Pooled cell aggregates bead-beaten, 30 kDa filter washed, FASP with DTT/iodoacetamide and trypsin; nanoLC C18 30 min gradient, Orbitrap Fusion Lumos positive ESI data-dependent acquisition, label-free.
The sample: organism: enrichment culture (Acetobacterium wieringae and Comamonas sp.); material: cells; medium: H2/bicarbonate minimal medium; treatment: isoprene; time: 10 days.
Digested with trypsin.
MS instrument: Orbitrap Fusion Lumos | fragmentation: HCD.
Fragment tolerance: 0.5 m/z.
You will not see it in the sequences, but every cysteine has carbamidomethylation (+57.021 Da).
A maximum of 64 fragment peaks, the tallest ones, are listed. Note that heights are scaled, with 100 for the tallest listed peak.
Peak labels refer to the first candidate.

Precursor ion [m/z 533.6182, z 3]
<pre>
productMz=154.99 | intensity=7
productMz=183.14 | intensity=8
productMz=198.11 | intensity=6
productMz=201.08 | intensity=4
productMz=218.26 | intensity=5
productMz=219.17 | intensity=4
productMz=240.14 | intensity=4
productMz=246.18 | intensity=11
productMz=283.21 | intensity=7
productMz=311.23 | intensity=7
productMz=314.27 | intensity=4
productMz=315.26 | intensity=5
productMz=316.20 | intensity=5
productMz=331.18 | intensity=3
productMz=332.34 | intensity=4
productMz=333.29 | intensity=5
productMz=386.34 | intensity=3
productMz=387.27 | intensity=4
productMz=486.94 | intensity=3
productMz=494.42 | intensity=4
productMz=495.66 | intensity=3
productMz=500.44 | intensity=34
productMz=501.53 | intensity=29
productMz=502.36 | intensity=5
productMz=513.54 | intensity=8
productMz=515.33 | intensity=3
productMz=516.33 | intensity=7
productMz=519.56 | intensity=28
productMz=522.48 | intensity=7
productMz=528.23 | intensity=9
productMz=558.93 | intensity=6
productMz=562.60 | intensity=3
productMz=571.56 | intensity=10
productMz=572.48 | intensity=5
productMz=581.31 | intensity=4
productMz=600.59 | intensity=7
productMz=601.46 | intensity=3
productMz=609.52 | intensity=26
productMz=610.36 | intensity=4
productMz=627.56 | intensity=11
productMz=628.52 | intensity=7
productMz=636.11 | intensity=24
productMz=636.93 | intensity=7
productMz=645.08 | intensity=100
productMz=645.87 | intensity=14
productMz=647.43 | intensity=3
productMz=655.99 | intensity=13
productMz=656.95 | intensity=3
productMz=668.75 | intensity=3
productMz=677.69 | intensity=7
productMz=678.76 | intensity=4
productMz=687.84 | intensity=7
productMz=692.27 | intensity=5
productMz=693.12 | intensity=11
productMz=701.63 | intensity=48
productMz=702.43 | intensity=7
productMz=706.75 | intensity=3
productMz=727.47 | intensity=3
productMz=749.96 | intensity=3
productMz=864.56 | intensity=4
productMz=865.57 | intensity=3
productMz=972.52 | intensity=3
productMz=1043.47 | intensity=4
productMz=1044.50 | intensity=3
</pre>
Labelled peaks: y2+ +VK 246.18, y5+ +PVE 571.56, y6+ +R 727.47, y7+ +H 864.56, y9++ +DH 558.93, y10++ +T 609.52, y11++ +A 645.08, y12++ +I 701.63, y13++ +P 749.96, y13+++ 500.44, b2+ +(+43.01)-GP 198.11, b3+ +I 311.23, y11-H2O++ 636.11, y7+ iso1 865.57
Matches:
1. (+43.01)-GPIATDHHRPVEVK (80%)
2. other (20%)